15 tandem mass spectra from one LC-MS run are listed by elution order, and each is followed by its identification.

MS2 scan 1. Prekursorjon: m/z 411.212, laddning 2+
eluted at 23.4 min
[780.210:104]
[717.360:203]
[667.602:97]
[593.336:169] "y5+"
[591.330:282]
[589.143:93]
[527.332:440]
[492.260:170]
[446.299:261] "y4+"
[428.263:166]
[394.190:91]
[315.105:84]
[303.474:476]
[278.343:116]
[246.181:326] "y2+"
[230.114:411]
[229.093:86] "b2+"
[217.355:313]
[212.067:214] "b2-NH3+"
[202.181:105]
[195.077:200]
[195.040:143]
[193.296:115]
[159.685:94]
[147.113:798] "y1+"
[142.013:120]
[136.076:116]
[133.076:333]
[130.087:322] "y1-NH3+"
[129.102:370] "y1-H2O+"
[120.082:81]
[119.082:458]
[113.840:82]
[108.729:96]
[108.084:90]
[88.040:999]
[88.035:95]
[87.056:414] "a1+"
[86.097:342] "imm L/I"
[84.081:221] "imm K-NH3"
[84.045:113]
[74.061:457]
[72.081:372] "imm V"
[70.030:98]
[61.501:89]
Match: NNM[+15.9949]SLVK (near certain, 98%)
Explained intensity: 36%
Cleavages seen: 4 of 6
Protein match: Coatomer subunit beta' (beta'COP, O62621)

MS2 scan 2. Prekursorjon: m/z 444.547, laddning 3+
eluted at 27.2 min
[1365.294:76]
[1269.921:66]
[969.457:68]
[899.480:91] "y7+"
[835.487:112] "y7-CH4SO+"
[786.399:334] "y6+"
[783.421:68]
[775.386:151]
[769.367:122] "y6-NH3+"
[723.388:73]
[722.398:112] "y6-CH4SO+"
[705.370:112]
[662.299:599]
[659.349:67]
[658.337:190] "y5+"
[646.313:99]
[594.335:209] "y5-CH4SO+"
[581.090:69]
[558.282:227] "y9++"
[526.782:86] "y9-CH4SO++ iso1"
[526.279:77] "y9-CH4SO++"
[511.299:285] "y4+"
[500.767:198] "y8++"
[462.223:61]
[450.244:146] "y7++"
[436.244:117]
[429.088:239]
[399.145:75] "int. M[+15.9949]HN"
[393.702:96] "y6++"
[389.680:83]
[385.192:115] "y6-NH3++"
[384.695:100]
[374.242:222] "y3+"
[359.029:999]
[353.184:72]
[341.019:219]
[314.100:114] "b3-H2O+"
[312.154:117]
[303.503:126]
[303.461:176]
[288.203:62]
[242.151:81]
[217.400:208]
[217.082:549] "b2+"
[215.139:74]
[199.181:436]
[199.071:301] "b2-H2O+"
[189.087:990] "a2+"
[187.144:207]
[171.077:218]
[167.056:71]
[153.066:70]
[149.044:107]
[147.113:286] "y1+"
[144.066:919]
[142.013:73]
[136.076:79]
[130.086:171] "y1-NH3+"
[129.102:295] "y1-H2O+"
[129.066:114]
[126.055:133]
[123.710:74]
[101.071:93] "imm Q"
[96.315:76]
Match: DTDTLQM[+15.9949]HNIK (near certain, 99%)
Explained intensity: 45%
Cleavages seen: 8 of 10
Protein match: Ubiquilin-like protein (Ubqn, Q9VWD9)

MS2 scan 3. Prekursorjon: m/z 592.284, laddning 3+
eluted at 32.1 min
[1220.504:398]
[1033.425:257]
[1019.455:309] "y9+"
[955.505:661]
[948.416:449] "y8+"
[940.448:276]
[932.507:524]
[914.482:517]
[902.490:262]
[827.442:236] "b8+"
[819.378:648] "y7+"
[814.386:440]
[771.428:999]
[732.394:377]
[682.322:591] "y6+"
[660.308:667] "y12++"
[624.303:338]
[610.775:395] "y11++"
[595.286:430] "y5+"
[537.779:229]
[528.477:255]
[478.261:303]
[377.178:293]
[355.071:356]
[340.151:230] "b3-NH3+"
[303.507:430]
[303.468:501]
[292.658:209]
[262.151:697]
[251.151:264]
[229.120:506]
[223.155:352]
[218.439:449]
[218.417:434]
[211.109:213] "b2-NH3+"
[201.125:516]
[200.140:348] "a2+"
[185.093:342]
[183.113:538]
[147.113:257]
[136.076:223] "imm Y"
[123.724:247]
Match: QVEVVSNAEHSGEYAR (very likely, 90%)
Explained intensity: 28%
Cleavages seen: 7 of 15
Protein match: AT11343p (Wrb, Q8T481)

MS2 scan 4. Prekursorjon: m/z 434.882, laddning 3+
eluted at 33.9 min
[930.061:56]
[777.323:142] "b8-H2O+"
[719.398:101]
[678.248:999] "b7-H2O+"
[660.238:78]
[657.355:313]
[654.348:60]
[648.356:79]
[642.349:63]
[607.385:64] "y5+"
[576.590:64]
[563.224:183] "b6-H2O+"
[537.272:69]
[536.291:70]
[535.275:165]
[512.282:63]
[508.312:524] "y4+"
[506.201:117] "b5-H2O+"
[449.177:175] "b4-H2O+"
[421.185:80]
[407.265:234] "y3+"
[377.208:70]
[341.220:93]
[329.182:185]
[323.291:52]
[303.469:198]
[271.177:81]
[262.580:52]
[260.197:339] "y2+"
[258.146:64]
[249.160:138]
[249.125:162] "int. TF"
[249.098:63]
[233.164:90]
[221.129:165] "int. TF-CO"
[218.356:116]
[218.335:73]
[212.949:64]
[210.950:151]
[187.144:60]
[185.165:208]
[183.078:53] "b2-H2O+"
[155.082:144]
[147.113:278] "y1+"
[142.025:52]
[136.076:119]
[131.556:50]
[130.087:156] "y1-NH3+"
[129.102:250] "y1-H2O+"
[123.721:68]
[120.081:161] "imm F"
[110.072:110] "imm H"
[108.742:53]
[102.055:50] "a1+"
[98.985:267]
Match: EAEHGGDVTFLK (very likely, 90%)
Explained intensity: 52%
Cleavages seen: 5 of 11
Protein match: Tyrosine--tRNA ligase (TyrRS, Q9VV60)

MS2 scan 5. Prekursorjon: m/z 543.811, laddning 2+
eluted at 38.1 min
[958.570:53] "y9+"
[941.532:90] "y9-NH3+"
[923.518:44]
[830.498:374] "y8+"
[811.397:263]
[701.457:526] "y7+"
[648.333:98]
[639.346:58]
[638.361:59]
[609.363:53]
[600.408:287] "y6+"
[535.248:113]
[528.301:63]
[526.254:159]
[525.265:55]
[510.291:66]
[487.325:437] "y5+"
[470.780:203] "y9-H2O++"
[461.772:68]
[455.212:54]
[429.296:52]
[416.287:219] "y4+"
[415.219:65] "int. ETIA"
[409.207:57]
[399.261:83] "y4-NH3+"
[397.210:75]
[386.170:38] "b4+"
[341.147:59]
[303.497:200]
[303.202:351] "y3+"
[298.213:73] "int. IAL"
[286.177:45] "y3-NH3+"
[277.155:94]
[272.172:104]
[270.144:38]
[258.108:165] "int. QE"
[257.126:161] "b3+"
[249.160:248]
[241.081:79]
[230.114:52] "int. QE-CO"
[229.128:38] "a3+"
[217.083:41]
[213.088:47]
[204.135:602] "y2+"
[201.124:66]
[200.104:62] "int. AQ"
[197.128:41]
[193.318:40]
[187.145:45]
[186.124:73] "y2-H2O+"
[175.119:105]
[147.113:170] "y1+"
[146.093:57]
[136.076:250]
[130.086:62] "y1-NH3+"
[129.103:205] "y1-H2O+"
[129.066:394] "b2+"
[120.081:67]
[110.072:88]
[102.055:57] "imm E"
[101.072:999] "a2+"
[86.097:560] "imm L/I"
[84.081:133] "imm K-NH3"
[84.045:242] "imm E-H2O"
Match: GAQETIALVGK (near certain, 99%)
Explained intensity: 69%
Cleavages seen: 9 of 10
Protein match: Granny smith, isoform F (grsm, A0A0C4FEI8)

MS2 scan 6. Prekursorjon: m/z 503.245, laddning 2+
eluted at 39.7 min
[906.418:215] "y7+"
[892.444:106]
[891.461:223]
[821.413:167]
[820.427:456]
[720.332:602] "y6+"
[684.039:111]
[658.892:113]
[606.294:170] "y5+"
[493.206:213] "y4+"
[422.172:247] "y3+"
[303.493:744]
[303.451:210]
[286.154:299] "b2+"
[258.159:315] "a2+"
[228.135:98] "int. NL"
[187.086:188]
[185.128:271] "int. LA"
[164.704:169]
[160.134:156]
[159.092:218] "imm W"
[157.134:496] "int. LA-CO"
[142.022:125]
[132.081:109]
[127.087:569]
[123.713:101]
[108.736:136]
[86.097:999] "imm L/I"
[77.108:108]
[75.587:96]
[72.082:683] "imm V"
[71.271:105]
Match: VWNLANC[+58.0055]K (very likely, 90%)
Protein match: Small ribosomal subunit protein RACK1 (Rack1, O18640)

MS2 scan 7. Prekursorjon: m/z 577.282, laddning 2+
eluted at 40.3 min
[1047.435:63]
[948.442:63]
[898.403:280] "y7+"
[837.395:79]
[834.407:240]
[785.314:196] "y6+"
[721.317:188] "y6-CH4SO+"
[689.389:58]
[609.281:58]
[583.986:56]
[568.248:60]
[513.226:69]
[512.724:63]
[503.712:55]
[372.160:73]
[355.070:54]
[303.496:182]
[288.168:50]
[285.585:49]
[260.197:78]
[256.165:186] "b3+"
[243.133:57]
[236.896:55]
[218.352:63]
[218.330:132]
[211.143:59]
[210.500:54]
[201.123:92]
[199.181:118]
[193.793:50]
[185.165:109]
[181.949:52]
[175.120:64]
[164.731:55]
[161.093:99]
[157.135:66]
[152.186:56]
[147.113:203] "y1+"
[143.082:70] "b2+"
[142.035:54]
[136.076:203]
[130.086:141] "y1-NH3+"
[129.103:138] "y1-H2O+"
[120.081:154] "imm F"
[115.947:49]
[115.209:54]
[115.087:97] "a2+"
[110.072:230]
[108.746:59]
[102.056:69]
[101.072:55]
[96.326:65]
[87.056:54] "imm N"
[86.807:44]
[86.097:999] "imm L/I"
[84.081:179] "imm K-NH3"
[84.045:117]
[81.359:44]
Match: AAILDNDFM[+15.9949]K (very likely, 90%)
Explained intensity: 45%
Cleavages seen: 4 of 9
Protein match: cGMP-dependent protein kinase, isozyme 2 forms cD4/T1/T3A/T3B (for, Q03043)

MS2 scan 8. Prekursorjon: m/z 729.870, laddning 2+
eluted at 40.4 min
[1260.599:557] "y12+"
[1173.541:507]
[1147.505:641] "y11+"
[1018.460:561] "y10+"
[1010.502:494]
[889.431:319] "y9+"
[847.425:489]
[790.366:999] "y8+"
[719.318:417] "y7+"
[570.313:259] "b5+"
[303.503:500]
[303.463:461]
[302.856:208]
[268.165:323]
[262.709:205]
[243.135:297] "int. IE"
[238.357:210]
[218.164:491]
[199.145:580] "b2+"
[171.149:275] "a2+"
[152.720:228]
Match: VVIEEVAGEEDAAK (very likely, 90%)
Explained intensity: 54%
Cleavages seen: 6 of 13
Protein match: Thioredoxin domain-containing protein 5 homolog (prtp, Q9VYV3)

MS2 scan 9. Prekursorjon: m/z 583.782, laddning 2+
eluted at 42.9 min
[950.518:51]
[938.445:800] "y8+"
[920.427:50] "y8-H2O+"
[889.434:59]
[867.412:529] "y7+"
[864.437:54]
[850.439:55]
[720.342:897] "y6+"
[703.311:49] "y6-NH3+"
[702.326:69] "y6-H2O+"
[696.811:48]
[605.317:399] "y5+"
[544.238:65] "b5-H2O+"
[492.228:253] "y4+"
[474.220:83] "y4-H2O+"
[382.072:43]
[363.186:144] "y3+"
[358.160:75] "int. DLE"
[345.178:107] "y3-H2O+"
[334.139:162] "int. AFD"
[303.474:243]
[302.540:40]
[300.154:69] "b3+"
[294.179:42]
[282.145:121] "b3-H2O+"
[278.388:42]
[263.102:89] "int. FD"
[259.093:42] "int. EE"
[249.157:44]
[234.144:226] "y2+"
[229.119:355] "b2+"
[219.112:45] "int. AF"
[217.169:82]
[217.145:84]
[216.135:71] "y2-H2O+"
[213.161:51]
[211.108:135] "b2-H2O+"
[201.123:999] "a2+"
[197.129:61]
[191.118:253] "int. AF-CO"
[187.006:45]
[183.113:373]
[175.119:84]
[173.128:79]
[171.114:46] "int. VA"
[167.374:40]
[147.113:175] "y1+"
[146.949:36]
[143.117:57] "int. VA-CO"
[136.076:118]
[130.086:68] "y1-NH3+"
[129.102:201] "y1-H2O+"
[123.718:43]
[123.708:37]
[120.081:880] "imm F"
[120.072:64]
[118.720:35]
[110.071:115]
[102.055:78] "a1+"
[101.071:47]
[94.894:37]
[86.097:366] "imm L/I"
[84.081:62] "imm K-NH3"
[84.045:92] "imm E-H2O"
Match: EVAFDLEESK (near certain, 99%)
Explained intensity: 79%
Cleavages seen: 8 of 9

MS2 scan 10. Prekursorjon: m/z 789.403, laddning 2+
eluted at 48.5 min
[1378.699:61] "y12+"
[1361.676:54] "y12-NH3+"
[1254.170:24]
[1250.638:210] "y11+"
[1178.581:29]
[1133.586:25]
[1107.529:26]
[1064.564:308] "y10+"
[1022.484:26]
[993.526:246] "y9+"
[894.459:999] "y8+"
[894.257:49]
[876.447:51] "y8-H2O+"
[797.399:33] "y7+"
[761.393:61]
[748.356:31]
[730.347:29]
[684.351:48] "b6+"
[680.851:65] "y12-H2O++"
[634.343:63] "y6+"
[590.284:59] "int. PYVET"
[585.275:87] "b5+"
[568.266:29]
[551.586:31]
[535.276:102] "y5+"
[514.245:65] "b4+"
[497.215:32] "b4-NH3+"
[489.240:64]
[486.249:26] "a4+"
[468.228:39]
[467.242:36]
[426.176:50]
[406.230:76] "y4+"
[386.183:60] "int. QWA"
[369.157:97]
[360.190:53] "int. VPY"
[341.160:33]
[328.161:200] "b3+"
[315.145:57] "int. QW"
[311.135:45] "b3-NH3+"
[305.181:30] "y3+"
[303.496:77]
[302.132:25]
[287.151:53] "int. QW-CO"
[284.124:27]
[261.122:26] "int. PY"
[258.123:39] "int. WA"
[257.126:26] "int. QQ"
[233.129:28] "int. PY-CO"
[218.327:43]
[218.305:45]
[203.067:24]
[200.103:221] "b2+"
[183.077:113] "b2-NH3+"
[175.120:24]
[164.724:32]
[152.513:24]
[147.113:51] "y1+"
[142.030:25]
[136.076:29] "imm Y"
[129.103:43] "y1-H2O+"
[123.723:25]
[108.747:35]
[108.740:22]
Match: AQQWAVPYVETSAK (near certain, 99%)
Explained intensity: 77%
Cleavages seen: 11 of 13
Protein match: Ras-related protein Ral-a (Rala, P48555)

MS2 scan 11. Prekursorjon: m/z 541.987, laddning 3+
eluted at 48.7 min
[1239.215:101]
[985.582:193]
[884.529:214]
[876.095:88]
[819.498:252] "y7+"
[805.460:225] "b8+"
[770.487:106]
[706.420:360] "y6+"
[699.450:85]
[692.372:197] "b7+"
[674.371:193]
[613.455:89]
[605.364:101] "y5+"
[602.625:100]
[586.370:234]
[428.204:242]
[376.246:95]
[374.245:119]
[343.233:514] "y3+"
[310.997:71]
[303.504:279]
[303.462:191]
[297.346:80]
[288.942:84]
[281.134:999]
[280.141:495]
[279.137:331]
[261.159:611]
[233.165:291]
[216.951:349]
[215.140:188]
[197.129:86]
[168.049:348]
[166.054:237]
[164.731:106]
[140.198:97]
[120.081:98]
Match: VAPHSSIILTYVPVK (very likely, 90%)
Explained intensity: 20%
Cleavages seen: 5 of 14
Protein match: alpha-glucosidase (CD98hc, A0A0B4KGE4)

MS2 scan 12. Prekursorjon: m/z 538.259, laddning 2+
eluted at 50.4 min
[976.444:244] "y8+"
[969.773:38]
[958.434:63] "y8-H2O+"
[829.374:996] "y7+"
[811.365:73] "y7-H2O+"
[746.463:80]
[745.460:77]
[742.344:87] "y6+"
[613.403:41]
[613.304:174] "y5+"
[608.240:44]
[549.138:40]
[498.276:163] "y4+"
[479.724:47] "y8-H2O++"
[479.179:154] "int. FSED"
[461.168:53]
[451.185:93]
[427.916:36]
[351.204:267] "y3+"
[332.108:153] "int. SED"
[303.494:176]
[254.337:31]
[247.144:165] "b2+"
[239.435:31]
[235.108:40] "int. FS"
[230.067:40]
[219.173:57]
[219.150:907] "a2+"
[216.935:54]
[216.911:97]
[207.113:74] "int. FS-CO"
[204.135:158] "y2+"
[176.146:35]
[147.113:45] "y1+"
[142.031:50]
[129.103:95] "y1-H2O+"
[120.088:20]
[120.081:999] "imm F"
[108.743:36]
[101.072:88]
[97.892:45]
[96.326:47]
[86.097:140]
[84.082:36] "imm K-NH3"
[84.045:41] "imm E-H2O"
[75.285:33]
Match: VFSEDFFGK (near certain, 99%)
Explained intensity: 77%
Cleavages seen: 8 of 8
Protein match: E1 ubiquitin-activating enzyme (Uba1, Q8T0L3)

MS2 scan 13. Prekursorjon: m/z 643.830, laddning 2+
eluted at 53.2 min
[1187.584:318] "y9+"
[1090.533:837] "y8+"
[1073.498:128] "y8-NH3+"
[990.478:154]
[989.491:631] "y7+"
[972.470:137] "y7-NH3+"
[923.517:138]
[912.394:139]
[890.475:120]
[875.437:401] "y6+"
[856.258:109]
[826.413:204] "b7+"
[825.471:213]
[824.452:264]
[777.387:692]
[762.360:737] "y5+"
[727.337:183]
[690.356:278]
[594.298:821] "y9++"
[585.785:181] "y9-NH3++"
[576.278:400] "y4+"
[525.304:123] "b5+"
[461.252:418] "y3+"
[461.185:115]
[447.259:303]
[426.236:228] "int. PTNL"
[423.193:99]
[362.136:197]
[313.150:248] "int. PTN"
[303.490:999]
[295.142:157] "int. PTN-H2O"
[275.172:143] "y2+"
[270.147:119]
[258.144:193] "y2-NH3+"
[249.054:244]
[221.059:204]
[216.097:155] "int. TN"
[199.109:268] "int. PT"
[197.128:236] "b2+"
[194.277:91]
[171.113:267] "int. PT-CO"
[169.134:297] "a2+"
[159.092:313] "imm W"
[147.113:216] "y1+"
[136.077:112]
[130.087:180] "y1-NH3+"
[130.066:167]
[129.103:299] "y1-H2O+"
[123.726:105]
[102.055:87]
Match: VPTNLWDWQK (near certain, 99%)
Explained intensity: 62%
Cleavages seen: 9 of 9
Protein match: Ribonucleoside-diphosphate reductase large subunit (RnrL, P48591)

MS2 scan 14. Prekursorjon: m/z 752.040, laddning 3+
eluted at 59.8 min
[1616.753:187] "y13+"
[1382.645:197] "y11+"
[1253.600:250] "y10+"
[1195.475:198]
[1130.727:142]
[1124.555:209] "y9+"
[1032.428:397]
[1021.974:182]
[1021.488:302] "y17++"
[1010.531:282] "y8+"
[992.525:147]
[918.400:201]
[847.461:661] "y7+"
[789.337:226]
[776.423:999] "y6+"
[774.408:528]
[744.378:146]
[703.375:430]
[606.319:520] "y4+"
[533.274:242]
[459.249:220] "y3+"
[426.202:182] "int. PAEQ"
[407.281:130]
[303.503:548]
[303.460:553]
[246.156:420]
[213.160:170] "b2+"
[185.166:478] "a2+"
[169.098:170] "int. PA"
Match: VIPAEQSFEENYAGIFHFR (very likely, 90%)
Explained intensity: 52%
Cleavages seen: 10 of 18
Protein match: Calpain-A (CalpA, Q11002)

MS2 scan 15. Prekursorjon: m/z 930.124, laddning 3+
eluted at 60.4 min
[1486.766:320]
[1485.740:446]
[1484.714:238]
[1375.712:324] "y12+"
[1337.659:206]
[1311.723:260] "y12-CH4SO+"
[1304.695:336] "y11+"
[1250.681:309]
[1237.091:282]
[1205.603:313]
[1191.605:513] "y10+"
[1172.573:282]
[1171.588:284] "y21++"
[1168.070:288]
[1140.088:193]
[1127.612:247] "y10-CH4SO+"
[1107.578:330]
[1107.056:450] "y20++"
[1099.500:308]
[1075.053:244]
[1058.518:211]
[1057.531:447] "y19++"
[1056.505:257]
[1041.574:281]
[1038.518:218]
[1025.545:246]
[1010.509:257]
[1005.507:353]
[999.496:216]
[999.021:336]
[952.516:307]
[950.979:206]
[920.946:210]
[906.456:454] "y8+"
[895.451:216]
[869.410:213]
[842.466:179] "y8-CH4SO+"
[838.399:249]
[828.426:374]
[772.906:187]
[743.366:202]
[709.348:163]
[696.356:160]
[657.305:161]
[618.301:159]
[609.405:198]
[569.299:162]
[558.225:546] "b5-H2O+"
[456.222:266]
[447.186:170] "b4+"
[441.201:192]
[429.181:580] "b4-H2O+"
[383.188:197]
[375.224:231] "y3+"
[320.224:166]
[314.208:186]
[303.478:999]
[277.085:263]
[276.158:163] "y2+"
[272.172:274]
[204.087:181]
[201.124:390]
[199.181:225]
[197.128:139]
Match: EGLM[+15.9949]EVDVTTNHAAIWVAM[+15.9949]EALVEK (very likely, 90%)
Explained intensity: 29%
Cleavages seen: 9 of 24
Protein match: LD24679p (Ar5, Q9VHX4)

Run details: The sample was taken from Drosophila melanogaster. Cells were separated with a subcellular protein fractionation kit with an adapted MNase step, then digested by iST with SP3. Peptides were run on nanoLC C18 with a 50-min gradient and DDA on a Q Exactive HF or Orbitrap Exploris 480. The sample: material: cultured cells; medium: Schneider's Drosophila medium; time: 48 h. The digest was prepared with trypsin. Spectra were acquired by HCD fragmentation; the instrument was Q Exactive HF.